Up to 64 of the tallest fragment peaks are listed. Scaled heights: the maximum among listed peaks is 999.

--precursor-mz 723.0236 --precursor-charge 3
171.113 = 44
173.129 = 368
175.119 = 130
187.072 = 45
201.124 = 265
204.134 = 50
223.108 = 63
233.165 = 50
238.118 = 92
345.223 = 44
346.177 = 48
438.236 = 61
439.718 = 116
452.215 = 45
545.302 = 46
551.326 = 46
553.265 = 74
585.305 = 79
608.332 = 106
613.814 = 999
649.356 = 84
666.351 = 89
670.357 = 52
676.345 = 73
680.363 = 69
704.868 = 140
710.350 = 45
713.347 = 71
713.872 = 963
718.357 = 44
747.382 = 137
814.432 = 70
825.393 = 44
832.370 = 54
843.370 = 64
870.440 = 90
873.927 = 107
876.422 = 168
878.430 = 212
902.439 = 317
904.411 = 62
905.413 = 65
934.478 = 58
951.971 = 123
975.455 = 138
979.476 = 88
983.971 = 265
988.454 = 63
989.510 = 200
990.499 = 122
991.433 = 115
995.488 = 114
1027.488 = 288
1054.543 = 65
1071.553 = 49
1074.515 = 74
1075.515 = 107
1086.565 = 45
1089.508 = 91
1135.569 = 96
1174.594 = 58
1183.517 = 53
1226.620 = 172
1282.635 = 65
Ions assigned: 204.13 y2 +GK; 452.22 y4 +TM[Oxidation]; 553.27 y5 +T; 666.35 y6 +L; 878.43 y8 +PD; 439.72 y8++; 979.48 y9 +T; 1135.57 y11 +GV; 1282.64 y12 +F; 710.35 y13++ +H; 873.93 y17++; 902.44 y18++ +G; 983.97 y19++ +Y; 1027.49 y20++ +S; 201.12 b2 +IS; 1089.51 b11; 814.43 y8-CH4SO; 870.44 y18-CH4SO++; 951.97 y19-CH4SO++; 975.46 y19-NH3++; 995.49 y20-CH4SO++; 346.18 b3-H2O; 173.13 a2
Matches:
#1 ISYGGAQAHFGVTPDLTTM[Oxidation]GK [firm]
Modifications: oxidation on M19
Molecular formula: C95H147N25O31S
Precursor error: +3.4 ppm
Matched intensity: 38%
Cleavages seen: 14 of 20
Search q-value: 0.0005
Order not shown by the fragments: G5-A8, P14-D15, T18-M19, G20-K21
Further peaks fit a co-eluting peptide: RFDEAVGEAVVFSQDNHSR (3+), giving 175.12 y1; 718.36 b6; 843.37 y7; 904.41 b8; 1074.52 b10

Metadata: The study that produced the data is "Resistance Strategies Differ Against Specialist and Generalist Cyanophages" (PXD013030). Proteins extracted in 2% SDC with sonication, reduced, alkylated and digested twice with trypsin, desalted on C18 tips; label-free reverse-phase nanoLC (180 min gradient) on a Q Exactive Plus, positive mode, top-10 HCD. Experimental condition: organism: Synechococcus; treatment: cyanophage infection. Protein cleavage by trypsin. Precursor fragmentation: HCD.